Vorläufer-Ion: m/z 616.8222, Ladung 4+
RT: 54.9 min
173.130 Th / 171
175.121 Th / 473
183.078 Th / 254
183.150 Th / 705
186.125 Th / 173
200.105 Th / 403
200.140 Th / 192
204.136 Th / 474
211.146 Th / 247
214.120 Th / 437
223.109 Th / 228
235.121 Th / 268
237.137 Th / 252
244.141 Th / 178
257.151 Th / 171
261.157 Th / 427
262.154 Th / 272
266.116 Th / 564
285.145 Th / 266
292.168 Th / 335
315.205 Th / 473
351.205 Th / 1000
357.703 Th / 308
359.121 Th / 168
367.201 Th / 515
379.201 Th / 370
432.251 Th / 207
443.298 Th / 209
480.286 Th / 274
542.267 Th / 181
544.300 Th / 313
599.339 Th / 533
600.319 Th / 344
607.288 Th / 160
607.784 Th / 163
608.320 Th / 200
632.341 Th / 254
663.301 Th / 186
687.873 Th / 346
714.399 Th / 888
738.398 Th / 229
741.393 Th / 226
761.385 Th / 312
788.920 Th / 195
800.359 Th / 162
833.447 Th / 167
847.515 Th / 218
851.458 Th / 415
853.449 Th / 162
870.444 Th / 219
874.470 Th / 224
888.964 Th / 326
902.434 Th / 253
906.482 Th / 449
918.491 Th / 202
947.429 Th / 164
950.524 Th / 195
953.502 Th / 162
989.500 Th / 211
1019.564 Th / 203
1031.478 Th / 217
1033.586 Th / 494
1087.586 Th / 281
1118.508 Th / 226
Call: EGPIYKAETTSTVHVHPHLYGK
Conf.: 99%
Modified residues: none
Calculated monoisotopic mass: 2463.2547 Da
Mass error: +2.0 ppm
Share of listed intensity explained: 37%
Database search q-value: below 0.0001
Precursor neutral mass: 2463.260 Da
Order not shown by the fragments: E1-K6, S11-V13, P17-H18, G21-K22
Fragment ions:
173.130 Th / 171 <unassigned>
175.121 Th / 473 <unassigned>
183.078 Th / 254 <unassigned>
183.150 Th / 705 <unassigned>
186.125 Th / 173 <y2-H2O>
200.105 Th / 403 <unassigned>
200.140 Th / 192 <unassigned>
204.136 Th / 474 <y2>
211.146 Th / 247 <unassigned>
214.120 Th / 437 <unassigned>
223.109 Th / 228 <unassigned>
235.121 Th / 268 <unassigned>
237.137 Th / 252 <unassigned>
244.141 Th / 178 <unassigned>
257.151 Th / 171 <unassigned>
261.157 Th / 427 <unassigned>
262.154 Th / 272 <unassigned>
266.116 Th / 564 <b3-H2O>
285.145 Th / 266 <unassigned>
292.168 Th / 335 <unassigned>
315.205 Th / 473 <unassigned>
351.205 Th / 1000 <unassigned>
357.703 Th / 308 <y6^2+>
359.121 Th / 168 <unassigned>
367.201 Th / 515 <y3>
379.201 Th / 370 <b4-H2O>
432.251 Th / 207 <unassigned>
443.298 Th / 209 <unassigned>
480.286 Th / 274 <y4>
542.267 Th / 181 <b5-H2O>
544.300 Th / 313 <y9^2+>
599.339 Th / 533 <unassigned>
600.319 Th / 344 <y5-NH3>
607.288 Th / 160 <unassigned>
607.784 Th / 163 <unassigned>
608.320 Th / 200 <unassigned>
632.341 Th / 254 <unassigned>
663.301 Th / 186 <unassigned>
687.873 Th / 346 <y12^2+>
714.399 Th / 888 <y6>
738.398 Th / 229 <y13^2+>
741.393 Th / 226 <b7-H2O>
761.385 Th / 312 <unassigned>
788.920 Th / 195 <y14^2+>
800.359 Th / 162 <unassigned>
833.447 Th / 167 <unassigned>
847.515 Th / 218 <unassigned>
851.458 Th / 415 <y7>
853.449 Th / 162 <y15^2+>
870.444 Th / 219 <b8-H2O>
874.470 Th / 224 <unassigned>
888.964 Th / 326 <y16^2+>
902.434 Th / 253 <unassigned>
906.482 Th / 449 <unassigned>
918.491 Th / 202 <unassigned>
947.429 Th / 164 <unassigned>
950.524 Th / 195 <y8>
953.502 Th / 162 <unassigned>
989.500 Th / 211 <b9>
1019.564 Th / 203 <unassigned>
1031.478 Th / 217 <unassigned>
1033.586 Th / 494 <unassigned>
1087.586 Th / 281 <y9>
1118.508 Th / 226 <unassigned>

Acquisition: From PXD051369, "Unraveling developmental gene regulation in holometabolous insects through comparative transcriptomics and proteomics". The sample comes from Bombyx mori. Recorded for this sample: material: whole animal; time: egg, freshly laid (white); stage: egg. The digesting enzyme was trypsin. MS instrument: Orbitrap Exploris 480 | fragmentation: HCD.